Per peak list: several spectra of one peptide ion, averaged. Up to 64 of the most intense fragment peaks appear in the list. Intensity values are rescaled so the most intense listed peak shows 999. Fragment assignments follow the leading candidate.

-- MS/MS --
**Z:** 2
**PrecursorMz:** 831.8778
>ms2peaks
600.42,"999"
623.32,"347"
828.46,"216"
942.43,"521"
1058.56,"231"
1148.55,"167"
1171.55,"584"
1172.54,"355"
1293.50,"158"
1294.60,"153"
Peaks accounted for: y5 at 600.42 | y8 at 942.43 | y10 at 1171.55 | b6-H3PO4 at 623.32 | b12-H3PO4 at 1293.50 | y10 M+1 at 1172.54 | b12-H3PO4 M+1 at 1294.60
Peptide: Q(-17.03)AT(+79.97)KNDDNLSIQPR, probability 90%
PTMs: cyclisation to pyroglutamate on Q1 and phosphorylation on T3

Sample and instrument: Organism(s): Plasmodium falciparum. Fragmentation mode: CID. MS2 resolution: low (0.5 m/z tolerance).